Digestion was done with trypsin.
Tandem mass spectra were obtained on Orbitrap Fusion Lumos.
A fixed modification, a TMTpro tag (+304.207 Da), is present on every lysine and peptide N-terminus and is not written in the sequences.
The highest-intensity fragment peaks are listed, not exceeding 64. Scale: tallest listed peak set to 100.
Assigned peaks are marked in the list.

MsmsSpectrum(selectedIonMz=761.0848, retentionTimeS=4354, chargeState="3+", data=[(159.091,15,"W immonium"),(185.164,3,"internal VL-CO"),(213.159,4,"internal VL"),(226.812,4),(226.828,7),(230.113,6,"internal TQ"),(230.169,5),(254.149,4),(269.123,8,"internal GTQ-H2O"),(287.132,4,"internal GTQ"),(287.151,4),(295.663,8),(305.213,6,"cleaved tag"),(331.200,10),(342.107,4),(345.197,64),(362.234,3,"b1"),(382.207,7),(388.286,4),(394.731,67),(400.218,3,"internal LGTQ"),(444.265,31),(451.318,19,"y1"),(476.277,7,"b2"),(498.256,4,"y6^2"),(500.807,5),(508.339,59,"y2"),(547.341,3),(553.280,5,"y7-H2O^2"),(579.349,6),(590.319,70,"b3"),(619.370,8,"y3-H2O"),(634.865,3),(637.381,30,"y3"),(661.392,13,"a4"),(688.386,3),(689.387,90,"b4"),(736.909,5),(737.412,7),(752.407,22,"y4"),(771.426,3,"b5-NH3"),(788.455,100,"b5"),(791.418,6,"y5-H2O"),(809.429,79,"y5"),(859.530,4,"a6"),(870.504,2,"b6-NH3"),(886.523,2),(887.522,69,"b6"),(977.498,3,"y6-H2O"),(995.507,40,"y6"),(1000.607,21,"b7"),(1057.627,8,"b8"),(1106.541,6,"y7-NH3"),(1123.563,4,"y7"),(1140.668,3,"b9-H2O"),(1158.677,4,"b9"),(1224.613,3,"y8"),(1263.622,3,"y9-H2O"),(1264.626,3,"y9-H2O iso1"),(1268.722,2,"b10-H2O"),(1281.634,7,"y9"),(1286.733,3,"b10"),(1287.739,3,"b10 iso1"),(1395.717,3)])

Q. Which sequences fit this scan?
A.
* GNNVVVLGTQWGDEGK (prob. 0.99)

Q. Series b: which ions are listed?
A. b1, b2, b3, b4, b5, b6, b7, b8, b9 and b10.